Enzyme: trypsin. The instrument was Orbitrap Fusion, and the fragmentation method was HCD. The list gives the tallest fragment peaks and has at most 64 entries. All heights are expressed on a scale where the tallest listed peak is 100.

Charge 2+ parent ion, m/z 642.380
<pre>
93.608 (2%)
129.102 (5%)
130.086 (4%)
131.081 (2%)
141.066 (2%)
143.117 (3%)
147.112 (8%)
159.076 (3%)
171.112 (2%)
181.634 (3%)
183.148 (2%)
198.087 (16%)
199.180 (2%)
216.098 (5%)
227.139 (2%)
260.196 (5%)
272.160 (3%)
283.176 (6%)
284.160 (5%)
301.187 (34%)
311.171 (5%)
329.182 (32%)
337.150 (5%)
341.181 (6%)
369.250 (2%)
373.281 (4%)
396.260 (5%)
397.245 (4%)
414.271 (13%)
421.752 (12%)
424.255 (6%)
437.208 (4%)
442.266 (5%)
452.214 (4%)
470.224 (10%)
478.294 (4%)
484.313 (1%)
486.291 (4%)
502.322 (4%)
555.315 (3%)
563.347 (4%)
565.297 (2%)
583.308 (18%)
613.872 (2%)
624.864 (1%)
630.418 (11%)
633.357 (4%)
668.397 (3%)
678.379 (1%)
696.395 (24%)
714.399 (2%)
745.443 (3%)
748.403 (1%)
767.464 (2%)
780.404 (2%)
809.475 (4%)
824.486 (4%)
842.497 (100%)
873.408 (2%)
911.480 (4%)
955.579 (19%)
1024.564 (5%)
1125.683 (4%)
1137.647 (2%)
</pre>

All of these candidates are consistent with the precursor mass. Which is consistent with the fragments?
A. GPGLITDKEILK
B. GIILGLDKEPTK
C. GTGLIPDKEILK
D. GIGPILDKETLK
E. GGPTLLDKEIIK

It is C, GTGLIPDKEILK. Totals of matched b and y ions: 10 for A, 4 for B, 20 for C, 6 for D and 10 for E.

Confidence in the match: 99%
Assignments:
147.112 y1 +K
260.196 y2 +L
373.281 y3 +I
502.322 y4 +E
630.418 y5 +K
745.443 y6 +D
842.497 y7 +P
421.752 y7^2+
955.579 y8 +I
478.294 y8^2+
1125.683 y10 +GL
563.347 y10^2+
613.872 y11^2+ +T
159.076 b2 +GT
216.098 b3 +G
329.182 b4 +L
442.266 b5 +I
911.480 b9
1024.564 b10 +I
1137.647 b11 +L
129.102 y1-H2O
130.086 y1-NH3
484.313 y4-H2O
824.486 y7-H2O
141.066 b2-H2O
198.087 b3-H2O
311.171 b4-H2O
424.255 b5-H2O
131.081 a2
301.187 a4
414.271 a5
143.117 internal GL-CO
171.112 internal GL
272.160 internal TGL
341.181 internal PDK
470.224 internal PDKE
583.308 internal PDKEI
696.395 internal PDKEIL